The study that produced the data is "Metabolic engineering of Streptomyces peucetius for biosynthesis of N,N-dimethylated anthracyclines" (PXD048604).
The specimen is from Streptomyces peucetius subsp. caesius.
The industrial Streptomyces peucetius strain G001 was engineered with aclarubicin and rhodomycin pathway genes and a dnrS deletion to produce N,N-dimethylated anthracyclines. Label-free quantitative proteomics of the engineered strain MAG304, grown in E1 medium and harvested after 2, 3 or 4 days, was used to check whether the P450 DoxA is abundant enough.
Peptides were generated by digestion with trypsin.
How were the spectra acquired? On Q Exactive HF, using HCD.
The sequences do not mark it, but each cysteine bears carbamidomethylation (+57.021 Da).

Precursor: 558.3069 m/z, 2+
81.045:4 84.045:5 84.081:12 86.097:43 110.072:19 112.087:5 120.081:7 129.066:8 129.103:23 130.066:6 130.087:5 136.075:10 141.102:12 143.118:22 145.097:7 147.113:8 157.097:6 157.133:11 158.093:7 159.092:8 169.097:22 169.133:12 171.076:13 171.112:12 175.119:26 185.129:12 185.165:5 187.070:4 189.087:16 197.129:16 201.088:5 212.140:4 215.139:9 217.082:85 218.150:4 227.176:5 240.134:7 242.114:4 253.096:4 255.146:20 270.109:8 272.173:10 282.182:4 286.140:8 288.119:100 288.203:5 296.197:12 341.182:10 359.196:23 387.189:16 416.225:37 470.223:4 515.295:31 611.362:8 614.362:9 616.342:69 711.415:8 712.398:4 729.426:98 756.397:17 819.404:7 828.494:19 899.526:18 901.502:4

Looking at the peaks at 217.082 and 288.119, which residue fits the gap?
The gap amounts to 71.037; the matching residue is alanine (A) at residue mass 71.037.

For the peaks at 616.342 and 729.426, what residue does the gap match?
Gap 113.084: leucine or isoleucine (L/I), residue mass 113.084.

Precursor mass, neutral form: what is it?
M = (m/z − 1.00728) × 2 = 1114.599 Da.

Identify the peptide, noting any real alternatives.
TDAVLTVGSPR
Confidence: confident, 99%
Next best: none in contention

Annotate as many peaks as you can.
y1 (175.119); y2 (272.173); y4 (416.225); y5 (515.295); y6 (616.342); y7 (729.426); y8 (828.494); y9 (899.526); b2 (217.082); b3 (288.119); b4 (387.189); y1-NH3 (158.093); y2-NH3 (255.146); y7-H2O (711.415); y7-NH3 (712.398); b3-H2O (270.109); a2 (189.087); internal VG-CO (129.103); internal AV-CO (143.118); internal VG (157.097); internal AV (171.112); internal DA (187.070); internal LT-H2O (197.129); internal LT (215.139); internal GSP (242.114); internal DAV (286.140); internal VGSP (341.182); imm(L/I) (86.097); imm(R-NH3) (112.087)

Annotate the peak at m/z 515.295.
m/z 515.295 is identified as y5, representing the last 5 residues (VGSPR), charge 1+.